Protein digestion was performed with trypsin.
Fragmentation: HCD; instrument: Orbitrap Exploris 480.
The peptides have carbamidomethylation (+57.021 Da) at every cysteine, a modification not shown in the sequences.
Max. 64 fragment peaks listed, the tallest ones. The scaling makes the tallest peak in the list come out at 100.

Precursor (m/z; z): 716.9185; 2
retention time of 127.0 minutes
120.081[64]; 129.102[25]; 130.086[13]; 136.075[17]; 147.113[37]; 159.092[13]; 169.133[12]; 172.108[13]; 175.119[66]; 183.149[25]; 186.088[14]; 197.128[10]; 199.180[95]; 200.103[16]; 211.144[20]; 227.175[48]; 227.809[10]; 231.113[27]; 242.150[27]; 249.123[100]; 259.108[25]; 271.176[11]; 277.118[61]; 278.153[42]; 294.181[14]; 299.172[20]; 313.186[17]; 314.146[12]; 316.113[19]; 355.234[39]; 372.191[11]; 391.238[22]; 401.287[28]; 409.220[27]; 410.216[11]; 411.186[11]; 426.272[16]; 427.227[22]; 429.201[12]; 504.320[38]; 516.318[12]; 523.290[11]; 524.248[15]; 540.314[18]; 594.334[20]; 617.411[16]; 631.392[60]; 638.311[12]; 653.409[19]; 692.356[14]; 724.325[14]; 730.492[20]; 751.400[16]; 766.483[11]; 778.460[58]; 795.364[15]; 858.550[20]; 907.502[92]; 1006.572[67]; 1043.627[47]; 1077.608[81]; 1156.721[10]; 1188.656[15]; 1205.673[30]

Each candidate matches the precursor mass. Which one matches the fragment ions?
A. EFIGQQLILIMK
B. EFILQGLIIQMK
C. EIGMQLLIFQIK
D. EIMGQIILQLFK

Best fit: A
Ion matches (b and y): 10 for A, 5 for B, 1 for C and 2 for D.

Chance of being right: 99%
Ions assigned:
120.081 Imm-F
129.102 y1-H2O+
130.086 y1-NH3+
147.113 y1+
249.123 a2+
259.108 b2-H2O+
277.118 b2+
278.153 y2+
299.172 IGQ internal
314.146 GQQ internal
355.234 QLI internal
372.191 b3-H2O+
391.238 y3+
427.227 IGQQ internal
504.320 y4+
617.411 y5+
730.492 y6+
858.550 y7+
1043.627 y9+
1156.721 y10+